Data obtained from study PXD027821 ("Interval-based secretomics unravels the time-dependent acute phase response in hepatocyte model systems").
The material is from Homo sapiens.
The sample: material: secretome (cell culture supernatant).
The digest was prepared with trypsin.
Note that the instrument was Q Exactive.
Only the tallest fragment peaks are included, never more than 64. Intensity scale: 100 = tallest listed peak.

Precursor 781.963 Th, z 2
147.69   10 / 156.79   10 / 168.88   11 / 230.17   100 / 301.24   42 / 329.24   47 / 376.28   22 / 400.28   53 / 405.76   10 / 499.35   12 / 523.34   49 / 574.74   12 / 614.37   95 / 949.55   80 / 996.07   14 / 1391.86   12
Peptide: (+229.16)-VAVDPETVFK(+229.16) [0.99]
Explained intensity: 86%
Bonds covered: 6 of 9
Observed mass: 1561.911 Da
Order taken from the database: P5-V8
Peak labels: tag ion at 230.17, a1 at 301.24, b1 at 329.24, y1 at 376.28, b2 at 400.28, b3 at 499.35, y2 at 523.34, b4 at 614.37, y6 at 949.55